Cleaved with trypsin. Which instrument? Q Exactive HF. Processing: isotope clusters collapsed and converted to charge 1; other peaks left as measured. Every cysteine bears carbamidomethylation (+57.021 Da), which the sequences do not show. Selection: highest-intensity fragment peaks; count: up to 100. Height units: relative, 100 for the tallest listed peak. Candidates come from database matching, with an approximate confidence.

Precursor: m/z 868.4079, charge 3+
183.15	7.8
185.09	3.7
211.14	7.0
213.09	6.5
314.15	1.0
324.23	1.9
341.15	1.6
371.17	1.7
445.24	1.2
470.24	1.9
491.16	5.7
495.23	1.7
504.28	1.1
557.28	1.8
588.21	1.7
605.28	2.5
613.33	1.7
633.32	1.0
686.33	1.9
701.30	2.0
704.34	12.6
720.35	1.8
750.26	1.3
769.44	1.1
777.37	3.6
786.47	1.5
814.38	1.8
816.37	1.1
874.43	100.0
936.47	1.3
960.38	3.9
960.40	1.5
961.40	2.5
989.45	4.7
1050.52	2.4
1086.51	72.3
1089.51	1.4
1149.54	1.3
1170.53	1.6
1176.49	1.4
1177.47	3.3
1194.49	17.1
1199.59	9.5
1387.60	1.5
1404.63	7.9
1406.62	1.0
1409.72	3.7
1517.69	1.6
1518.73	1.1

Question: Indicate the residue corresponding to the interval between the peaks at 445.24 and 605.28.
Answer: The distance between the peaks is 160.04, which fits the residue mass of cysteine (C) with carbamidomethylation, 160.03.

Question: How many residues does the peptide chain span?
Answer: Its length is 23 residues.

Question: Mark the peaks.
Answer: 183.15 [int PL-CO], 185.09 [int SP], 211.14 [int PL], 213.09 [int PD], 314.15 [b3-H2O], 324.23 [int PII], 341.15 [int NEP], 371.17 [int PLC], 445.24 [b4], 470.24 [int PLCV], 491.16 [int SCNE], 495.23 [y9^2], 504.28 [y4], 605.28 [b5], 633.32 [y5], 686.33 [b6-H2O], 704.34 [b6], 720.35 [y6], 777.37 [y7], 874.43 [y8], 989.45 [y9], 1086.51 [y10], 1176.49 [b10-H2O], 1177.47 [b10-NH3], 1194.49 [b10], 1199.59 [y11], 1387.60 [b12-NH3], 1404.63 [b12], 1409.72 [y13]

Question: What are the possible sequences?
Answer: FSPLCVSCNEPIIPDPGSEETVR
ID confidence: 99%

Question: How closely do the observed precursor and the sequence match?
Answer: The deviation from the calculated m/z of 868.4087 is -0.9 ppm.

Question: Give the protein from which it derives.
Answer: Zyxin (zyx, F1QC03), residues 533 to 555.

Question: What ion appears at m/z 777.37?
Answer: The ion y7 gives the peak at m/z 777.37; it corresponds to the last 7 residues (GSEETVR), charge 1+.

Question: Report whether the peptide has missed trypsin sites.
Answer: None.